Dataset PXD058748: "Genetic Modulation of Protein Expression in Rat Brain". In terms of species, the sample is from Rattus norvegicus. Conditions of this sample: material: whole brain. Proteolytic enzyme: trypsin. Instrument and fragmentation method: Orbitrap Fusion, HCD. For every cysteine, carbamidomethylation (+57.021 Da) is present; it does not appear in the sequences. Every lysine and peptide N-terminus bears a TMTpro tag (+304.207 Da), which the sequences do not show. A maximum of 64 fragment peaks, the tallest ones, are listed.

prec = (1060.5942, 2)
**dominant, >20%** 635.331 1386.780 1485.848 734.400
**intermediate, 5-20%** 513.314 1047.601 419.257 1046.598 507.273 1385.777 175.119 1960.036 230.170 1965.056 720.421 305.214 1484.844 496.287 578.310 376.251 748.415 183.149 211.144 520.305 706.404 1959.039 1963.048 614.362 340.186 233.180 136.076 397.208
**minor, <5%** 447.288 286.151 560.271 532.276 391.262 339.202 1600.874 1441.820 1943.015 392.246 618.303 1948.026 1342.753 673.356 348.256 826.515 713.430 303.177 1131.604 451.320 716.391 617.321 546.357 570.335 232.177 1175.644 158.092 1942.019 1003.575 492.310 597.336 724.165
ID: NTDVPLEGYLVTPIQR as its M+1 isotope (fairly confident, 90%)
Calculated mass: 2118.1646 Da; Share of listed intensity explained: 73%; Precursor neutral mass: 2119.174 Da (M+1 peak); Order taken from the database: P5-L6, G8-Y9, P13-I14
Matched peaks: y(1) 175.119; y(2) 303.177; y(4) 513.314; y(5) 614.362; y(6) 713.430; y(7) 826.515; y(9) 1046.598; y(10) 1175.644; y(12) 1385.777; y(13) 1484.844; b(1) 419.257; b(2) 520.305; b(3) 635.331; b(4) 734.400; y(1)-NH3 158.092; y(2)-NH3 286.151; y(4)-NH3 496.287; y(5)-NH3 597.336; b(3)-H2O 617.321; b(3)-NH3 618.303; b(4)-H2O 716.391; a(1) 391.262; a(2) 492.310; a(4) 706.404; internal-PL-CO 183.149; internal-PL 211.144; internal-PIQ 339.202; internal-PLE 340.186; internal-PLEG 397.208; internal-PLEGY 560.271; internal-PLEGYL 673.356; Y immonium 136.076; tag ion 305.214; y(9) isotope 1047.601; y(12) isotope 1386.780; y(13) isotope 1485.848